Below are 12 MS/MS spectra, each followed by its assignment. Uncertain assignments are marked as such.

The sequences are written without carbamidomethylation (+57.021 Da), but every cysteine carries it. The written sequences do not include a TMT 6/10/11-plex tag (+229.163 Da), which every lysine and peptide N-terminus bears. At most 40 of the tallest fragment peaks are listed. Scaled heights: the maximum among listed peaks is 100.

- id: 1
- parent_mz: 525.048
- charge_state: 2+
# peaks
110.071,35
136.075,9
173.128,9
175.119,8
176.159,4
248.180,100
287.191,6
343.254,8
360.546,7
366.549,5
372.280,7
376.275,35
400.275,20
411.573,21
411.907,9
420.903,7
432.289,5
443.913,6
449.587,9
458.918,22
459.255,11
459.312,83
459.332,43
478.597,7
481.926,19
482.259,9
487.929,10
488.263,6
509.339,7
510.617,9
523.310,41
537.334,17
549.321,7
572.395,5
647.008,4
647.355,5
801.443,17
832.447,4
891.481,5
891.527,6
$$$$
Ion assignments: nothing assigned
Interpretation: no reliable match

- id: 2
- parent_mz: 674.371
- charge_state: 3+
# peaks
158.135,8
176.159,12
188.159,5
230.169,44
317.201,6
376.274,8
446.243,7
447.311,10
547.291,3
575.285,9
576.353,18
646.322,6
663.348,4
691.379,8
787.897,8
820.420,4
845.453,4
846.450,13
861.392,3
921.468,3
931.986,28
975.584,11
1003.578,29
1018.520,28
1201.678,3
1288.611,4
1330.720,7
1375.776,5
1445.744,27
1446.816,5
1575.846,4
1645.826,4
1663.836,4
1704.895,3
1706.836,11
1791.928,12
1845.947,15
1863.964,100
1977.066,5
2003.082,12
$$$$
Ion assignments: 230.169 (cleaved tag), 317.201 (b1), 376.274 (y1), 446.243 (b2), 447.311 (y2), 547.291 (a3), 575.285 (b3), 576.353 (y3), 787.897 (b10++), 1445.744 (b9), 1446.816 (y9), 1575.846 (y10), 1645.826 (b11), 1704.895 (y11)
Interpretation: SEEKESPAEEAK (0.80) / another sequence or form (0.20)

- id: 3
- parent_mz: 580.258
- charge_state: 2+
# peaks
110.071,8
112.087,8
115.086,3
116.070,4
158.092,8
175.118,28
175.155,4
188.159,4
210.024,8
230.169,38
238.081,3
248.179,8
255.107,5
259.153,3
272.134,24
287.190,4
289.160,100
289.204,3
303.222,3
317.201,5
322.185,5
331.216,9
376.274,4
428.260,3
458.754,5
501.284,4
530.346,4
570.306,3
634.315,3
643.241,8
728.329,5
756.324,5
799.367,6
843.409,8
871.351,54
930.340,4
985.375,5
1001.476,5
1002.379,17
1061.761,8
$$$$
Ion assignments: nothing assigned
Interpretation: no reliable match

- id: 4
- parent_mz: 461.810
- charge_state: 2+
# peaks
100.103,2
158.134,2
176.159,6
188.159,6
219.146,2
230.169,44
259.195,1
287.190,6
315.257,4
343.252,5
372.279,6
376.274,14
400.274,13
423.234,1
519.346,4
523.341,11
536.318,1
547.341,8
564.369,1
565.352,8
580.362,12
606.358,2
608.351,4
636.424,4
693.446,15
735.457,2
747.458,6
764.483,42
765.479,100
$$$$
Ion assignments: nothing assigned
Interpretation: not identified

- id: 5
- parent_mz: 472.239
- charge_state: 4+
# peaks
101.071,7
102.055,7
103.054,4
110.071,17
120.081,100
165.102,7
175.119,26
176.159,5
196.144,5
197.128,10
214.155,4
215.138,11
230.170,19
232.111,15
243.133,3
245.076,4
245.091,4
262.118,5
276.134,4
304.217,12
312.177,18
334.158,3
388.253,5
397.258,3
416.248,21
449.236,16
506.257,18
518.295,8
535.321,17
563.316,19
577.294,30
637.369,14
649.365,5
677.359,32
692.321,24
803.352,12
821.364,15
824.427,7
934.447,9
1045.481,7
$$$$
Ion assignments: 101.071 (imm. Q), 102.055 (imm. E), 110.071 (imm. H), 120.081 (imm. F), 175.119 (y1), 215.138 (internal-LE-CO), 230.170 (cleaved tag), 243.133 (internal-LE), 245.076 (internal-ED), 262.118 (internal-FN), 276.134 (internal-FQ), 312.177 (y2), 388.253 (a1), 416.248 (b1), 449.236 (y3), 506.257 (y4), 535.321 (a2), 563.316 (b2), 577.294 (y5), 649.365 (a3), 677.359 (b3), 692.321 (y6), 803.352 (y7-H2O), 821.364 (y7), 824.427 (b4), 934.447 (y8), 1045.481 (y9-NH3)
Interpretation: WFNFQLEDAGHHR (0.99)
Share of listed intensity explained: 83%; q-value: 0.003

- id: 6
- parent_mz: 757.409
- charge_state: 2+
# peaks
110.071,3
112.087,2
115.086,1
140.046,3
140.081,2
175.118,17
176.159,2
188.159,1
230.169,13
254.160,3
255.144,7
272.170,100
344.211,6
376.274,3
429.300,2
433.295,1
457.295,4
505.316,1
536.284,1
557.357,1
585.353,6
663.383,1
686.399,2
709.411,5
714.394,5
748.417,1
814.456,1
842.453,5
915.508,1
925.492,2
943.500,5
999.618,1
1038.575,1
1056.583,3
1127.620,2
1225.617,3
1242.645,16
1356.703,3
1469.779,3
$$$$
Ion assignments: 112.087 (imm. R-NH3), 175.118 (y1), 230.169 (cleaved tag), 254.160 (y2-H2O), 255.144 (y2-NH3), 272.170 (y2), 344.211 (b1), 429.300 (a2), 457.295 (b2), 557.357 (a3), 585.353 (b3), 686.399 (a4), 714.394 (b4), 814.456 (a5), 842.453 (b5), 915.508 (a6), 925.492 (b6-H2O), 943.500 (b6), 1038.575 (b7-H2O), 1056.583 (b7), 1127.620 (b8), 1225.617 (b9-NH3), 1242.645 (b9)
Interpretation: NLQEQTIADPR (0.99)
Share of listed intensity explained: 86%; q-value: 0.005

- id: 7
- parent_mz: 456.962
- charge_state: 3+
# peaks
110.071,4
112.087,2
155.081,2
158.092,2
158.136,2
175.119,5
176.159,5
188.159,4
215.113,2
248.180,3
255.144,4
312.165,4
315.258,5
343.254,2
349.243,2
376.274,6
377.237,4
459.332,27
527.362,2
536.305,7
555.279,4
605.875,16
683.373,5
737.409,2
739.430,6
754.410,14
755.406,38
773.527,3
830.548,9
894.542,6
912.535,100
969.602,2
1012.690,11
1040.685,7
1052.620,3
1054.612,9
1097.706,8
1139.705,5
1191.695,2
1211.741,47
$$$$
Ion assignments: nothing assigned
Interpretation: unassigned

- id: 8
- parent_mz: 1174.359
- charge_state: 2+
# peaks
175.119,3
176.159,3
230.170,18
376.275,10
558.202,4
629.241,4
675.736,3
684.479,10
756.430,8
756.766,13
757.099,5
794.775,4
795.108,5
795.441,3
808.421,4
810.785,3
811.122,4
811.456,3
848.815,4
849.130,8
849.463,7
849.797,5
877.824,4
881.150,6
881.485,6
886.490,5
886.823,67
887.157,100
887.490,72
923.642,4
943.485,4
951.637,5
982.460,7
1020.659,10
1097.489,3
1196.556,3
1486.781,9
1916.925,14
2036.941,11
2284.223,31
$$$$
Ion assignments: nothing assigned
Interpretation: no reliable match

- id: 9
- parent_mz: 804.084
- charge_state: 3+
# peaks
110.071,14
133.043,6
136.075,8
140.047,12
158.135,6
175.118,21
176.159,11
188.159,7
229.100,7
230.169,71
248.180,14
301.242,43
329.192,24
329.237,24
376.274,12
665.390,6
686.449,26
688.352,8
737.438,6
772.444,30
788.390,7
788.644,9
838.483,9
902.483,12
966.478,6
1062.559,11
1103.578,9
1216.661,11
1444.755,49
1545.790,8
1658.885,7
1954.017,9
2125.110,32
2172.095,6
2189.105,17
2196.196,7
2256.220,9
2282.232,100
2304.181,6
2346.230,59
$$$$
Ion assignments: nothing assigned
Interpretation: no peptide assigned

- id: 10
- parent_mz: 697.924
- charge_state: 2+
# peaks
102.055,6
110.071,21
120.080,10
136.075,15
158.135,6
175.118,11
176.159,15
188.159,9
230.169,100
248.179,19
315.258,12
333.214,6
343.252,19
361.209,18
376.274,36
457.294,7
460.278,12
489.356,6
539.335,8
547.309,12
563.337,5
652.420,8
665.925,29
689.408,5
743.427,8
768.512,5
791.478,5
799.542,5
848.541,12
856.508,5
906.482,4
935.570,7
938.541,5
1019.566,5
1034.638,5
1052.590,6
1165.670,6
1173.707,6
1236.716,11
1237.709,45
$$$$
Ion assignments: 120.080 (imm. F), 230.169 (cleaved tag), 315.258 (a1), 343.252 (b1), 376.274 (y1), 457.294 (b2), 489.356 (y2), 689.408 (precursor-NH3++), 791.478 (y5), 906.482 (b6), 938.541 (y6), 1019.566 (b7), 1052.590 (y7)
Interpretation: LNFTNSLK (0.85) / another sequence or form (0.15)
Share of listed intensity explained: 41%; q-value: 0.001

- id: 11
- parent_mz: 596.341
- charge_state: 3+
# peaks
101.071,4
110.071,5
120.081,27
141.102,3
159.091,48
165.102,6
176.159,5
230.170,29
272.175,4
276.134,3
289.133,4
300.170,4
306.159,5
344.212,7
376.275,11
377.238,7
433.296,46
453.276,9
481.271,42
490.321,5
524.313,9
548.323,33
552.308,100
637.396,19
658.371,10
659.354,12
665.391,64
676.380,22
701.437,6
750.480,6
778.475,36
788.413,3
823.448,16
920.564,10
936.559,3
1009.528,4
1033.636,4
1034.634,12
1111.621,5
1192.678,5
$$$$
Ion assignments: 101.071 (imm. Q), 110.071 (imm. H), 120.081 (imm. F), 159.091 (imm. W), 230.170 (cleaved tag), 272.175 (internal-LW-CO), 276.134 (internal-FQ), 300.170 (internal-LW), 344.212 (b1), 376.275 (y1), 433.296 (y2), 453.276 (a2), 481.271 (b2), 524.313 (a3), 548.323 (y3), 552.308 (b3), 637.396 (a4), 658.371 (y4-H2O), 659.354 (y4-NH3), 665.391 (b4), 676.380 (y4), 750.480 (a5), 778.475 (b5), 823.448 (y5), 1009.528 (y6), 1111.621 (b7)
Interpretation: NHAILWFQDGK (0.99)
Share of listed intensity explained: 88%; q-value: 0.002

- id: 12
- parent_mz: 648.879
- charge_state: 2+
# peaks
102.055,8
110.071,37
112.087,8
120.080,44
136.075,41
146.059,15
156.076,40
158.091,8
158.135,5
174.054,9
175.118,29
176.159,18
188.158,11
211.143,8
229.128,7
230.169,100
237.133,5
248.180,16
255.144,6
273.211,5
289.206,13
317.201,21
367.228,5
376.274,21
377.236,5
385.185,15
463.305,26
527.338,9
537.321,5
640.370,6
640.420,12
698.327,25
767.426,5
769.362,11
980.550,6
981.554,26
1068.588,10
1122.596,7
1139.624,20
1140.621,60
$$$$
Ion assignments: 112.087 (imm. R-NH3), 120.080 (imm. F), 136.075 (imm. Y), 158.091 (y1-NH3), 175.118 (y1), 229.128 (y2-NH3), 230.169 (cleaved tag), 289.206 (a1), 317.201 (b1), 527.338 (b3), 640.420 (b4), 980.550 (y8)
Interpretation: SPLLFTYAR (0.65) / another sequence or form (0.35)

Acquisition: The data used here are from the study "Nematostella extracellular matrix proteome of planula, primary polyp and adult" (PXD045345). Sample source (organism): Nematostella vectensis. Digestion protease: trypsin. MS instrument: Q Exactive.